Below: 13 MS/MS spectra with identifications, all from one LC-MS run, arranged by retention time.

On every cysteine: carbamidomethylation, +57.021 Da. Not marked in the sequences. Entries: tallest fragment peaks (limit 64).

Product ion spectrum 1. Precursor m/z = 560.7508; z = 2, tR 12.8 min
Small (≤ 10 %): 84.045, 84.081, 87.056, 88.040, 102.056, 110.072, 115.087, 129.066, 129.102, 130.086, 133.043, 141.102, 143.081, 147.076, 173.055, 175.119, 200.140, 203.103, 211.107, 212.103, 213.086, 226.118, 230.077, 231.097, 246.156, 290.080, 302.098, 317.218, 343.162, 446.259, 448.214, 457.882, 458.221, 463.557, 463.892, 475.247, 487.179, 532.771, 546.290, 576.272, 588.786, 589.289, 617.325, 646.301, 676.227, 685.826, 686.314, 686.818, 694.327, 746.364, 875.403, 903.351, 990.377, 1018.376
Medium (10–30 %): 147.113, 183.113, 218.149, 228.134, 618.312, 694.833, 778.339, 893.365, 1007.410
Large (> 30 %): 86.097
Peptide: INDCGDEVAK, almost certain
Modified residues: only the fixed ones
Monoisotopic mass: 1119.4866 Da
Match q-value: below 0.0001
Protein match: MOSC domain-containing protein (NEZAVI_LOCUS1775, A0A9P0EB01)
Residues: 144-153
Interpreted peaks: 84.05 (imm E-H2O), 84.08 (imm K-NH3), 86.10 (imm L/I), 87.06 (imm N), 88.04 (imm D), 102.06 (imm E), 129.10 (y_1-H2O+), 130.09 (y_1-NH3+), 133.04 (imm C(cam)), 147.11 (y_1+), 173.06 (int(GD)), 200.14 (a_2+), 211.11 (b_2-NH3+), 218.15 (y_2+), 228.13 (b_2+), 230.08 (int(ND)), 302.10 (int(GDE)), 317.22 (y_3+), 343.16 (b_3+), 446.26 (y_4+), 618.31 (y_6+), 778.34 (y_7+), 893.37 (y_8+), 903.35 (b_8+), 990.38 (y_9-NH3+), 1007.41 (y_9+)
Likely co-fragmented peptide: AATEEAAADAAK (2+), giving 143.08 (b_2+), 475.25 (y_5+), 546.29 (y_6+), 617.33 (y_7+), 746.36 (y_8+)

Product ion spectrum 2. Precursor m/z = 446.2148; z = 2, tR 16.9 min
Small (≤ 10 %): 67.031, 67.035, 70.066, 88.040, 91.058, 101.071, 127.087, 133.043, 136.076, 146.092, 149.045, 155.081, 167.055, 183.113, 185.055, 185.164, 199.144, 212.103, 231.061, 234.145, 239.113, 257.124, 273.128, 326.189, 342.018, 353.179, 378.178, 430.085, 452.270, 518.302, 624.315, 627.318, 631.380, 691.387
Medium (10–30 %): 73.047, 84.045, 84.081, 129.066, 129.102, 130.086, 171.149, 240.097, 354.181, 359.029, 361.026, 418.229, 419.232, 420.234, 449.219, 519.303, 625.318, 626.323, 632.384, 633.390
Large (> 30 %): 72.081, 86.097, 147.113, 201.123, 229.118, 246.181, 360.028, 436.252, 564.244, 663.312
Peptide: DLVDACAK, almost certain
Modified residues: only the fixed ones
Monoisotopic mass: 890.4168 Da
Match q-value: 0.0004
Protein match: Malate dehydrogenase (NEZAVI_LOCUS3844, A0A9P0EDK8)
Residues: 122-129
Interpreted peaks: 72.08 (imm V), 84.08 (imm K-NH3), 86.10 (imm L/I), 88.04 (a_1+), 129.10 (y_1-H2O+), 130.09 (y_1-NH3+), 133.04 (imm C(cam)), 147.11 (y_1+), 201.12 (a_2+), 229.12 (b_2+), 378.18 (y_3+), 449.22 (y_4+), 564.24 (y_5+), 663.31 (y_6+)

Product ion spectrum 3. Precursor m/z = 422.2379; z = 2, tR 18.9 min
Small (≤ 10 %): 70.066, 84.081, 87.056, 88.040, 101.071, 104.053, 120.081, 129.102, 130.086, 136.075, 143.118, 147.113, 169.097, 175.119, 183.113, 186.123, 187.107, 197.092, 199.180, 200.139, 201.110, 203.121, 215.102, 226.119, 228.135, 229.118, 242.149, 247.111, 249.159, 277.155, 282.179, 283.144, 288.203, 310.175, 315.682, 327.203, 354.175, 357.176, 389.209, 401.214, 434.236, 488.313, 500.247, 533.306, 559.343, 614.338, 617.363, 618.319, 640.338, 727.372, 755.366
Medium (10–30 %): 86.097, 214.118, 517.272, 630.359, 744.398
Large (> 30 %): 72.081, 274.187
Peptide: VNLQDVR, almost certain
Modified residues: none
Monoisotopic mass: 842.4610 Da
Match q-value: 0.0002
Protein match: Amidase domain-containing protein (NEZAVI_LOCUS15011, A0A9P0HTQ5)
Residues: 316-322
Interpreted peaks: 72.08 (imm V), 86.10 (imm L/I), 87.06 (imm N), 88.04 (imm D), 101.07 (imm Q), 175.12 (y_1+), 186.12 (a_2+), 187.11 (int(DV-CO)), 197.09 (b_2-NH3+), 200.14 (int(NL-CO)), 214.12 (b_2+), 215.10 (int(DV)), 228.14 (int(NL)), 242.15 (int(LQ)), 274.19 (y_2+), 310.18 (b_3-NH3+), 315.68 (y_5++), 327.20 (b_3+), 357.18 (int(LQD)), 500.25 (y_4-NH3+), 517.27 (y_4+), 630.36 (y_5+), 727.37 (y_6-NH3+), 744.40 (y_6+)

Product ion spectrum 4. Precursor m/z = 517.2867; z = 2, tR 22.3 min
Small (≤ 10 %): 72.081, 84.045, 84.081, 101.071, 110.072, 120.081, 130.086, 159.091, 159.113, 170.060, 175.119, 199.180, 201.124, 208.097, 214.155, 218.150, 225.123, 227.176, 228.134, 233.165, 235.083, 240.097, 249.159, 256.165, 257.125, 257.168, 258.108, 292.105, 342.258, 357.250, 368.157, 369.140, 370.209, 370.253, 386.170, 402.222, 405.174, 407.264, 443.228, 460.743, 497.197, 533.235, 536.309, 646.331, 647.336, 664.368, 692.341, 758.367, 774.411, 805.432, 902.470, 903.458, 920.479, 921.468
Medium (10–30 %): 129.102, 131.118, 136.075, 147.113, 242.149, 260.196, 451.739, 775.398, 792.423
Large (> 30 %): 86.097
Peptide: IQQQEFLK, almost certain
Modified residues: none
Monoisotopic mass: 1032.5604 Da
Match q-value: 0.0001
Protein match: carbonyl reductase (NADPH) (NEZAVI_LOCUS12654, A0A9P0MVN7)
Residues: 677-684
Interpreted peaks: 84.05 (imm E-H2O), 84.08 (imm K-NH3), 86.10 (imm L/I), 101.07 (imm Q), 120.08 (imm F), 129.10 (y_1-H2O+), 130.09 (y_1-NH3+), 147.11 (y_1+), 214.16 (a_2+), 225.12 (b_2-NH3+), 240.10 (int(QE-H2O)), 242.15 (b_2+), 257.13 (int(QQ)), 258.11 (int(QE)), 260.20 (y_2+), 370.21 (b_3+), 405.17 (int(QEF)), 407.26 (y_3+), 451.74 (y_7-H2O++), 460.74 (y_7++), 533.24 (int(QQEF)), 536.31 (y_4+), 647.34 (y_5-NH3+), 664.37 (y_5+), 774.41 (y_6-H2O+), 775.40 (y_6-NH3+), 792.42 (y_6+), 902.47 (y_7-H2O+), 903.46 (y_7-NH3+), 920.48 (y_7+)

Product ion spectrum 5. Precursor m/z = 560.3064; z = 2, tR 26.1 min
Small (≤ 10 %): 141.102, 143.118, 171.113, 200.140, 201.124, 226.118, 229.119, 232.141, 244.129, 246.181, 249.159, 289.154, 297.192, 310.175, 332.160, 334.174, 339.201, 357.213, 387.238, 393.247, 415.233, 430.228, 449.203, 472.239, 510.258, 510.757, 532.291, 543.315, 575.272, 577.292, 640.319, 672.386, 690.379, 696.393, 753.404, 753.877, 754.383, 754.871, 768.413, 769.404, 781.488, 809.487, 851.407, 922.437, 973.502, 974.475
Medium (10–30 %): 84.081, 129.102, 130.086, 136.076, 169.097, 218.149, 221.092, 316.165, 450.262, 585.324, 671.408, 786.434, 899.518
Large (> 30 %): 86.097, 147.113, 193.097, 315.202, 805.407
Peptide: GYLDKLDPAK, almost certain
Modified residues: none
Monoisotopic mass: 1118.5972 Da
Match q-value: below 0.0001
Protein match: ATP synthase subunit alpha (NEZAVI_LOCUS3566, A0A9P0H3J9)
Residues: 491-500
Interpreted peaks: 84.08 (imm K-NH3), 86.10 (imm L/I), 129.10 (y_1-H2O+), 130.09 (y_1-NH3+), 136.08 (imm Y), 141.10 (int(PA-CO)), 147.11 (y_1+), 169.10 (int(PA)), 193.10 (a_2+), 200.14 (y_2-H2O+), 201.12 (y_2-NH3+), 218.15 (y_2+), 221.09 (b_2+), 229.12 (int(LD)), 244.13 (int(DK)), 289.15 (b_5++), 297.19 (y_3-H2O+), 315.20 (y_3+), 316.17 (b_3-H2O+), 334.17 (b_3+), 357.21 (int(LDK)), 430.23 (y_4+), 449.20 (b_4+), 450.26 (y_8++), 472.24 (int(DKLD)), 543.32 (y_5+), 577.29 (b_5+), 671.41 (y_6+), 690.38 (b_6+), 769.40 (y_7-NH3+), 786.43 (y_7+), 805.41 (b_7+), 899.52 (y_8+), 973.50 (b_9+)

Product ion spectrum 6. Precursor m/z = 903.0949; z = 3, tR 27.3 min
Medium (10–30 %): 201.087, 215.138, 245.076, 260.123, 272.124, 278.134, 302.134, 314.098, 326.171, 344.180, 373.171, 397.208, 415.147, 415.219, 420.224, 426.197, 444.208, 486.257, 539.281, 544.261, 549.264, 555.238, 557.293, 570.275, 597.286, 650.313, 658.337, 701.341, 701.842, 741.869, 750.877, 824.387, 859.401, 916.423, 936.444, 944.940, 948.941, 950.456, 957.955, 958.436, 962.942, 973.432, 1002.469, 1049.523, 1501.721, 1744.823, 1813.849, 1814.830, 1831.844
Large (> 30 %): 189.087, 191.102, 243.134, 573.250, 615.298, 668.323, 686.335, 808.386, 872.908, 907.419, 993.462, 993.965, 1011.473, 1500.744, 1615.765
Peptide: LETAEAAPPPQETTQAVHNTVDESTA, highly likely
Modified residues: none
Monoisotopic mass: 2706.2620 Da
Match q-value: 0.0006
Protein match: CSD domain-containing protein (NEZAVI_LOCUS5619, A0A9P0EF43)
Residues: 281-306
Interpreted peaks: 191.10 (y_2+), 215.14 (a_2+), 243.13 (b_2+), 260.12 (y_3-H2O+), 272.12 (int(AEA)), 278.13 (y_3+), 302.13 (int(ETA)), 326.17 (b_3-H2O+), 344.18 (b_3+), 373.17 (int(TAEA)), 397.21 (b_4-H2O+), 415.22 (b_4+), 420.22 (int(PPPQ)), 544.26 (b_5+), 549.26 (int(PPPQE)), 597.29 (b_6-H2O+), 615.30 (b_6+), 650.31 (int(PPPQET)), 658.34 (a_7+), 668.32 (b_7-H2O+), 686.34 (b_7+), 962.94 (y_18++), 1002.47 (y_19-H2O++), 1011.47 (y_19++)

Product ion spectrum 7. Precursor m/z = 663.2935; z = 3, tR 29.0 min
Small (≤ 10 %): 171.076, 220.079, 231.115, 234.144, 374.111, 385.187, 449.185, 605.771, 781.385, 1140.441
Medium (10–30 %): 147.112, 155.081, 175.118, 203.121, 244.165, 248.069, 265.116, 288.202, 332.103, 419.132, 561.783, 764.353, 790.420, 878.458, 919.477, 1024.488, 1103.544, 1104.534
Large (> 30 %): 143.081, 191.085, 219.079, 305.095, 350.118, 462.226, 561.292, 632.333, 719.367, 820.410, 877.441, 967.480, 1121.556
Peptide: SMMVSCGNPGFTSAVNNSK, almost certain
Modified residues: only the fixed ones
Monoisotopic mass: 1986.8598 Da
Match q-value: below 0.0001
Protein match: Uncharacterized protein (NEZAVI_LOCUS9567, A0A9P0HDZ8)
Residues: 89-107
Interpreted peaks: 147.11 (y_1+), 155.08 (int(PG)), 191.09 (a_2+), 203.12 (int(MV-CO)), 219.08 (b_2+), 231.12 (int(MV)), 234.14 (y_2+), 248.07 (int(SC)), 332.10 (b_3-H2O+), 350.12 (b_3+), 419.13 (int(SCGN)), 449.19 (b_4+), 462.23 (y_4+), 561.29 (y_5+), 632.33 (y_6+), 719.37 (y_7+), 820.41 (y_8+), 967.48 (y_9+), 1024.49 (y_10+), 1103.54 (y_11-H2O+), 1104.53 (y_11-NH3+), 1121.56 (y_11+)

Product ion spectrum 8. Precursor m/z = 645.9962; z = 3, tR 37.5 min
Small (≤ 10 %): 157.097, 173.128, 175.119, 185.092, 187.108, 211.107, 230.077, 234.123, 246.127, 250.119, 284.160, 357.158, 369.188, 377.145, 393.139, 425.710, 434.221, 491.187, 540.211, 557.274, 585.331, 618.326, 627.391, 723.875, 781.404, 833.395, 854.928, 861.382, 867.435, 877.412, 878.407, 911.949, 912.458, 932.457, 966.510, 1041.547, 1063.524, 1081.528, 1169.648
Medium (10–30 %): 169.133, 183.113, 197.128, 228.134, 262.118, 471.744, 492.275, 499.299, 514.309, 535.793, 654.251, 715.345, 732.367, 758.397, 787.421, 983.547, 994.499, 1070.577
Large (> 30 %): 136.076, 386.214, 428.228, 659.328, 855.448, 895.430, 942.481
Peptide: KINFDNYVSPVCLPNR, almost certain
Modified residues: only the fixed ones
Monoisotopic mass: 1934.9673 Da
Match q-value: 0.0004
Protein match: Peptidase S1 domain-containing protein (NEZAVI_LOCUS10084, A0A9P0HFL5)
Residues: 128-143
Interpreted peaks: 136.08 (imm Y), 157.10 (int(SP-CO)), 169.13 (int(PV-CO)), 175.12 (y_1+), 185.09 (int(SP)), 187.11 (int(VS)), 197.13 (int(PV)), 228.13 (int(IN)), 230.08 (int(DN)), 234.12 (int(NF-CO)), 262.12 (int(NF)), 284.16 (int(VSP)), 357.16 (int(PVC)), 369.19 (y_3-NH3+), 377.15 (int(NFD)), 386.21 (y_3+), 393.14 (int(DNY)), 428.23 (y_7++), 471.74 (y_8++), 491.19 (int(NFDN)), 499.30 (y_4+), 540.21 (int(FDNY)), 618.33 (b_5+), 659.33 (y_5+), 715.35 (b_6-NH3+), 732.37 (b_6+), 758.40 (y_6+), 855.45 (y_7+), 867.44 (a_7+), 877.41 (b_7-H2O+), 878.41 (b_7-NH3+), 895.43 (b_7+), 942.48 (y_8+), 966.51 (a_8+), 994.50 (b_8+), 1041.55 (y_9+), 1063.52 (b_9-H2O+), 1081.53 (b_9+)

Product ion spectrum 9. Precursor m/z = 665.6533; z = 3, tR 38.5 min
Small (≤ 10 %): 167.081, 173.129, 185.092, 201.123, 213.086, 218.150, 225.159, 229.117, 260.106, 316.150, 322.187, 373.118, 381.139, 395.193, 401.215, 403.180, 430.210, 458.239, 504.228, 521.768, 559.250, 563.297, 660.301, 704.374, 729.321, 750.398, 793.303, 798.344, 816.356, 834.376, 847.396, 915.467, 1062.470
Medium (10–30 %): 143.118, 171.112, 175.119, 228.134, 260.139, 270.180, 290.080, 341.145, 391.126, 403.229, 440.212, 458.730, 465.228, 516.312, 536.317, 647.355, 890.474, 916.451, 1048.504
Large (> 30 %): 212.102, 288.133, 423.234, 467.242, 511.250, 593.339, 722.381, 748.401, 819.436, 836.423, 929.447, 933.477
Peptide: GLVCETSSLDPNEGITFR, almost certain
Modified residues: only the fixed ones
Monoisotopic mass: 1993.9415 Da
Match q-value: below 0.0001
Protein match: Citrate synthase (NEZAVI_LOCUS5945, A0A9P0H5E6)
Residues: 129-146
Interpreted peaks: 143.12 (a_2+), 171.11 (b_2+), 173.13 (int(SL-CO)), 175.12 (y_1+), 185.09 (int(DP-CO)), 201.12 (int(SL)), 212.10 (int(PN)), 213.09 (int(DP)), 229.12 (int(LD)), 260.11 (int(VC)), 270.18 (b_3+), 290.08 (int(CE)), 316.15 (int(SLD)), 322.19 (y_2+), 341.15 (int(PNE)), 373.12 (int(CET-H2O)), 391.13 (int(CET)), 403.18 (int(SSLD)), 423.23 (y_3+), 430.21 (b_4+), 440.21 (int(LDPN)), 458.24 (y_8-H2O++), 458.73 (y_8-NH3++), 467.24 (y_8++), 511.25 (int(PNEGI)), 536.32 (y_4+), 559.25 (b_5+), 593.34 (y_5+), 660.30 (b_6+), 704.37 (y_6-H2O+), 722.38 (y_6+), 729.32 (b_7-H2O+), 816.36 (b_8-H2O+), 836.42 (y_7+), 915.47 (y_8-H2O+), 916.45 (y_8-NH3+), 933.48 (y_8+), 1048.50 (y_9+), 1062.47 (b_10+)

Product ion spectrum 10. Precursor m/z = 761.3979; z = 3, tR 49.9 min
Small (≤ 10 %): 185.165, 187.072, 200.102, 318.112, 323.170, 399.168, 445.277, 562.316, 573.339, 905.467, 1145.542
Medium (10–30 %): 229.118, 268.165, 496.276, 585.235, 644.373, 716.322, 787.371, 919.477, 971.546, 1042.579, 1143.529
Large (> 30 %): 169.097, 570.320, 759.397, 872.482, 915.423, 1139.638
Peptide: EGVMADLAQVEPAVIDAQQAVK, almost certain
Modified residues: none
Monoisotopic mass: 2281.1624 Da
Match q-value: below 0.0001
Protein match: Dynein heavy chain, cytoplasmic (NEZAVI_LOCUS2277, A0A9P0DZZ6)
Residues: 3273-3294
Interpreted peaks: 169.10 (int(PA)), 187.07 (b_2+), 200.10 (int(AQ)), 229.12 (int(DL)), 268.17 (int(PAV)), 318.11 (int(MAD)), 399.17 (b_4-H2O+), 445.28 (y_4+), 496.28 (int(PAVID)), 570.32 (y_11++), 573.34 (y_5+), 585.24 (b_6-H2O+), 644.37 (y_6+), 716.32 (b_7+), 759.40 (y_7+), 787.37 (b_8+), 872.48 (y_8+), 915.42 (b_9+), 971.55 (y_9+), 1042.58 (y_10+), 1139.64 (y_11+), 1143.53 (b_11+)

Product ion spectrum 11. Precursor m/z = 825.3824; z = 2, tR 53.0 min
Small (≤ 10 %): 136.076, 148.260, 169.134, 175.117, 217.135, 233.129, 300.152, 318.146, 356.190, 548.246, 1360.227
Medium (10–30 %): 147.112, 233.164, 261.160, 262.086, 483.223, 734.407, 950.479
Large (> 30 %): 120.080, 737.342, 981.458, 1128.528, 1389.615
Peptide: FITCFPFPYMNGR, highly likely
Modified residues: only the fixed ones
Monoisotopic mass: 1648.7530 Da
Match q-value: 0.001
Protein match: leucine--tRNA ligase (NEZAVI_LOCUS14433, A0A9P0HPD2)
Residues: 44-56
Interpreted peaks: 120.08 (imm F), 136.08 (imm Y), 175.12 (y_1+), 233.16 (a_2+), 261.16 (b_2+), 262.09 (int(TC)), 737.34 (y_6+), 981.46 (y_8+), 1128.53 (y_9+), 1389.62 (y_11+)

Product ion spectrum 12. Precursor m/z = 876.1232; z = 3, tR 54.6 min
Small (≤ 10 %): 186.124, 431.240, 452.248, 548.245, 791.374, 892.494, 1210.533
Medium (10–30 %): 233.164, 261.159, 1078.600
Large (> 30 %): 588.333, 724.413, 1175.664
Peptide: LFSEWQSQGFQLPPSGLPPVFHK, highly likely
Modified residues: none
Monoisotopic mass: 2625.3380 Da
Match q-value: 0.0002
Protein match: DRBM domain-containing protein (NEZAVI_LOCUS9285, A0A9P0HDN6)
Residues: 338-360
Interpreted peaks: 233.16 (a_2+), 261.16 (b_2+), 431.24 (y_3+), 452.25 (int(PPSGL)), 588.33 (y_11++), 724.41 (y_6+), 791.37 (b_6+), 1078.60 (y_10+), 1175.66 (y_11+)

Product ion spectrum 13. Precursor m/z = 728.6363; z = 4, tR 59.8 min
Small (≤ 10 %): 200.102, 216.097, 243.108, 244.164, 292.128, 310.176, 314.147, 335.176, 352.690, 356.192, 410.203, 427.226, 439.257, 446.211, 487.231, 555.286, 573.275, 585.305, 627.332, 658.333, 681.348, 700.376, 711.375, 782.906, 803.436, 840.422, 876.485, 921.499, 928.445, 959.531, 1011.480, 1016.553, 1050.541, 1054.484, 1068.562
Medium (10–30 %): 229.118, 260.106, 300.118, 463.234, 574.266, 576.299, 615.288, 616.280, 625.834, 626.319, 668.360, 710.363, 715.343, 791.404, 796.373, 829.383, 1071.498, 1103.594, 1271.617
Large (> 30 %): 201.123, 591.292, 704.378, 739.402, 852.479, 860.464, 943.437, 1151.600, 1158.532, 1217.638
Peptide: IPEVTQALSETVANQINSGVGVIQQGMK, almost certain
Modified residues: none
Monoisotopic mass: 2910.5121 Da
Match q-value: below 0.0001
Protein match: Neuropeptide (NEZAVI_LOCUS15768, A0A9P0MZJ6)
Residues: 268-295
Interpreted peaks: 200.10 (int(QA)), 201.12 (int(VT)), 243.11 (int(NQ)), 314.15 (int(ANQ)), 335.18 (y_3+), 352.69 (y_6++), 356.19 (int(NQI)), 439.26 (b_4+), 446.21 (y_4-NH3+), 463.23 (y_4+), 574.27 (y_5-NH3+), 591.29 (y_5+), 668.36 (b_6+), 704.38 (y_6+), 739.40 (b_7+), 803.44 (y_7+), 852.48 (b_8+), 860.46 (y_8+), 921.50 (b_9-H2O+), 959.53 (y_9+), 1016.55 (y_10+), 1050.54 (b_10-H2O+), 1068.56 (b_10+), 1103.59 (y_11+), 1151.60 (b_11-H2O+), 1217.64 (y_12+)
Likely co-fragmented peptide: DIMQQVAQLSQFDEELYK (3+), giving 229.12 (b_2+), 310.18 (y_2+), 616.28 (b_5+), 681.35 (y_5+), 715.34 (b_6+), 796.37 (y_6+), 943.44 (y_7+), 1071.50 (y_8+), 1158.53 (y_9+), 1271.62 (y_10+)

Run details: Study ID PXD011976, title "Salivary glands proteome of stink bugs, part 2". The sample material stems from Nezara viridula. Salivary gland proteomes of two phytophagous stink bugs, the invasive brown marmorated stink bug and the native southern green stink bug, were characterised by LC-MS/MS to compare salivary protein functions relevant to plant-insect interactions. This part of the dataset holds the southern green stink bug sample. Sample details: material: salivary glands; sex and stage: mature female; extract: soluble protein extract, trypsin digest. Digestion: trypsin. Analysis was carried out on Q Exactive Plus.